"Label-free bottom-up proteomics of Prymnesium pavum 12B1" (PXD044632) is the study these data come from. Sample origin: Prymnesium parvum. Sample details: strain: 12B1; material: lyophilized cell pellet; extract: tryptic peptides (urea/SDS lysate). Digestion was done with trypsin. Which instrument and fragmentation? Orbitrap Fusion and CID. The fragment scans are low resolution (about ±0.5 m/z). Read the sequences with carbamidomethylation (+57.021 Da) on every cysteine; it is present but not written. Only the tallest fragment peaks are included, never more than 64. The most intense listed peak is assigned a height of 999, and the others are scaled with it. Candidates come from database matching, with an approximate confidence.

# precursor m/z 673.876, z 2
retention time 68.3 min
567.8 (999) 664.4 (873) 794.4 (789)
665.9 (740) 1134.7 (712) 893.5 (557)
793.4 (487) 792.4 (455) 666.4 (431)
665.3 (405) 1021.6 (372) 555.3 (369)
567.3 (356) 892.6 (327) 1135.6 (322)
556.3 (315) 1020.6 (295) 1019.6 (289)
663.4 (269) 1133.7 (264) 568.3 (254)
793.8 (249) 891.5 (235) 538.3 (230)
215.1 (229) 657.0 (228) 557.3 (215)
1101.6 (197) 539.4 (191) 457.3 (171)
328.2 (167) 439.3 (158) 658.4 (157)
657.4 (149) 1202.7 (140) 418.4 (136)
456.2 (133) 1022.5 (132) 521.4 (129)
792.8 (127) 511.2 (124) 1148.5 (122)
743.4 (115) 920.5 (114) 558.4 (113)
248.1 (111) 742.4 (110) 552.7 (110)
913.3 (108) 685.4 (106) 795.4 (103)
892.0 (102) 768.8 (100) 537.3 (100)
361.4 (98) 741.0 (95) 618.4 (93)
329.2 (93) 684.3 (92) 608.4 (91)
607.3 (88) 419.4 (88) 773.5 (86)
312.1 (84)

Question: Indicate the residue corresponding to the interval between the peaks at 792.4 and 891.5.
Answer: Spacing 99.1 -> valine (V), residue mass 99.1.

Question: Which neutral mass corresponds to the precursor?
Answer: 1345.737 Da, calculated as (m/z − 1.00728) × 2.

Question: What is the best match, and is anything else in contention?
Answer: TILQVEGSTGLTK
How sure: 99%

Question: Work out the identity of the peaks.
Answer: b2 = 215.1; y2 = 248.1; b3 = 328.2; y3 = 361.4; y4 = 418.4; b4-17 = 439.3; b4 = 456.2; b5-18 = 537.3; b5-17 = 538.3; b5 = 555.3; y7 = 663.4; b6-18 = 666.4; b6 = 684.3; y8 = 792.4; y9 = 891.5; y10 = 1019.6

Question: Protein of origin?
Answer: ADP,ATP carrier protein (AB1Y20_022401, A0AB34JJH5), residues 205 to 217.

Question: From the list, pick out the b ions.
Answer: b2, b3, b4, b5 and b6.

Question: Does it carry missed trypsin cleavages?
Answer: The peptide contains none.